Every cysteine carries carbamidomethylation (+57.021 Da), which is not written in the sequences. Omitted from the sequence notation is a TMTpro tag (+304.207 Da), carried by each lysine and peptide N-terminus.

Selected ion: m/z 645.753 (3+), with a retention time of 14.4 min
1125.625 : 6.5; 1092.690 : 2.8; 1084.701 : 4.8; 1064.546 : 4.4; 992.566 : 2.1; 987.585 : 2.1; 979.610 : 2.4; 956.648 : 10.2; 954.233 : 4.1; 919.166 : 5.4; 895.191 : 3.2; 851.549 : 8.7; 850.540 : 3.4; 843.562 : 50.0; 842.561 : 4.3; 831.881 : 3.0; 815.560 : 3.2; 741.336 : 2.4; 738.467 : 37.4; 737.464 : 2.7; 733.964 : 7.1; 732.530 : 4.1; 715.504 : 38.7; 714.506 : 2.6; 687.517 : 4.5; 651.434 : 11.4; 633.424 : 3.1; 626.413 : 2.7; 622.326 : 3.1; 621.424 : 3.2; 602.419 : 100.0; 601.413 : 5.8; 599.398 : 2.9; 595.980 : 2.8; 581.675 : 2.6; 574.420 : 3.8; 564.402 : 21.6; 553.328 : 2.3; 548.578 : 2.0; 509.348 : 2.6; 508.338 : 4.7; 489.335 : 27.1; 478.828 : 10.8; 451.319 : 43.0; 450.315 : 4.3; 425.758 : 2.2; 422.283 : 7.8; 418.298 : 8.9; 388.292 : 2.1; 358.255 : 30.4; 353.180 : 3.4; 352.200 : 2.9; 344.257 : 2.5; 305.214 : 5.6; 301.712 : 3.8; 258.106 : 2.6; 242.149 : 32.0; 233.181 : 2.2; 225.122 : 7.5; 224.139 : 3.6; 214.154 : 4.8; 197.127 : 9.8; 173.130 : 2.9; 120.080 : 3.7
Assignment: LALIQLQISSIK (prob. 99%)
Mods: only the fixed ones; Monoisotopic mass: 1934.2425 Da; Cleavages seen: 11 of 11; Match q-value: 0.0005; Species: Homo sapiens; Neutral mass: 1934.237 Da; Order not fixed by the main ion series: none
Marked peaks:
- y1, 451.32
- y2, 564.40
- y3, 651.43
- y4, 738.47
- y5, 851.55
- y6, 979.61
- y7, 1092.69
- b1, 418.30
- b2, 489.34
- b3, 602.42
- b4, 715.50
- b5, 843.56
- b6, 956.65
- b7, 1084.70
- y3-18, 633.42
- a3, 574.42
- a5, 815.56
- int IQ-28, 214.15
- int IQ, 242.15
- cleaved tag, 305.21

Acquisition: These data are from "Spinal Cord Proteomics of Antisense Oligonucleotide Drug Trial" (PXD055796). The sample analysed here came from Homo sapiens. Digestion was done with trypsin. The instrument in this experiment was Orbitrap Astral; ions were fragmented by HCD.